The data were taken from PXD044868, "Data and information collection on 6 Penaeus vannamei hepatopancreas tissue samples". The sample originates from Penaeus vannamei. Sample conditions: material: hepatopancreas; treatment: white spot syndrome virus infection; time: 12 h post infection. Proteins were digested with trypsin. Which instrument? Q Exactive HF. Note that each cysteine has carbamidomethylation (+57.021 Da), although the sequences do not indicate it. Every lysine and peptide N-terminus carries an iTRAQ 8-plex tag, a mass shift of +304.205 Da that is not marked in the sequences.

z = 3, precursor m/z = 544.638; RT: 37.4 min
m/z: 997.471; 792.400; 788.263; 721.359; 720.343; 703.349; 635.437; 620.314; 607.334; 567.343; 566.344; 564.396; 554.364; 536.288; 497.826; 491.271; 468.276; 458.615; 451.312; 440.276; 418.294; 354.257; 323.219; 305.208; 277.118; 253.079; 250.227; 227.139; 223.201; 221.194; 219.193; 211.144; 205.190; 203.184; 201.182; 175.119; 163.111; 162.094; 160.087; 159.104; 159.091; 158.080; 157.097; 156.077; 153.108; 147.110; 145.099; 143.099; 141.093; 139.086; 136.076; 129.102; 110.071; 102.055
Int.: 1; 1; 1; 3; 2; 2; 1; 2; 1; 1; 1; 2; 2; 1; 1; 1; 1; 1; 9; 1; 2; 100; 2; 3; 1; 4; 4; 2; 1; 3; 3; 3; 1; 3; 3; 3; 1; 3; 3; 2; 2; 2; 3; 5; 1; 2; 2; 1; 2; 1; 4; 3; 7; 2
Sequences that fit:
* GEETFEALK (0.85)
PTMs: only the fixed ones
Molecular formula: C59[13C]14H118N16[15N]2O23
Bond coverage: 6 of 8
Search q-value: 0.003
Protein: Carboxypeptidase B (C7M84_024973, A0A3R7SYN4)
Residues: 208-216
Protein's organism: Penaeus vannamei
Neutral mass: 1630.892 Da
Termini: one end was not made by the enzyme
Peak identities:
y1	451.312
y2	564.396
y3	635.437
b2	491.271
b3	620.314
b4	721.359
b6	997.471
b4-H2O	703.349
imm(E)	102.055
intact tag	305.208